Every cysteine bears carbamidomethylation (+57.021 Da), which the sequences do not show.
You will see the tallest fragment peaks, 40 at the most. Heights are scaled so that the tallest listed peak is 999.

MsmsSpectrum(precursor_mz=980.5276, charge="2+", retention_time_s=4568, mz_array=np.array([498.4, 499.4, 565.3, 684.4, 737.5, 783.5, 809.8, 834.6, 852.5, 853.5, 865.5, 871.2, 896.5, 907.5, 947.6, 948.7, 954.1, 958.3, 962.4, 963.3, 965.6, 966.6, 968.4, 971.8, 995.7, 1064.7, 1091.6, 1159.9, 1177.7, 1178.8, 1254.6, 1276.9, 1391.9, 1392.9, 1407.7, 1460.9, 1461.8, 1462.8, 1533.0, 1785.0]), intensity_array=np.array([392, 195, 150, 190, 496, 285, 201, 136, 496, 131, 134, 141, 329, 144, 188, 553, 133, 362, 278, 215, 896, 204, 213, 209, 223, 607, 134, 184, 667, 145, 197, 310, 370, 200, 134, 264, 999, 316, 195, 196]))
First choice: LVEAGVDVLVIDTAHGHSK
Est. probability: 99%
PTMs: none
Chemical formula: C86H142N24O28
Calculated monoisotopic mass: 1959.0425 Da
Precursor error: -1.0 ppm
Bonds covered: 10 of 18
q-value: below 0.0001
Protein: Inosine-5'-monophosphate dehydrogenase (guaB, P65169)
Residues: 239-257
Taxon: Staphylococcus aureus
Observed mass: 1959.041 Da
Peak assignments: y5 = 565.3 | y7 = 737.5 | y8 = 852.5 | y9 = 965.6 | y10 = 1064.7 | y11 = 1177.7 | y12 = 1276.9 | y13 = 1391.9 | b7 = 684.4 | b8 = 783.5 | b9 = 896.5 | b10 = 995.7 | b15 = 1533.0 | b18^2 = 907.5 | y8-H2O = 834.6 | y9-H2O = 947.6 | precursor-H2O^2 = 971.8 | y8+i = 853.5 | y9+i = 966.6 | y11+i = 1178.8 | y13+i = 1392.9

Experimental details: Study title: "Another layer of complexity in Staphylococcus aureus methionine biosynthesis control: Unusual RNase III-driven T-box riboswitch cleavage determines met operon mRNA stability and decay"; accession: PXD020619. Taxon: Staphylococcus aureus subsp. aureus str. Newman. Recorded for this sample: strain: Newman; material: cells; medium: chemically defined medium without methionine; treatment: methionine addition after methionine deprivation; dose: 10 mM methionine; time: 60 min after methionine addition; method: Orbitrap Elite, label-free. Protease: trypsin. The fragmentation method was CID. Low-resolution MS/MS; allow 0.5 m/z on fragment masses.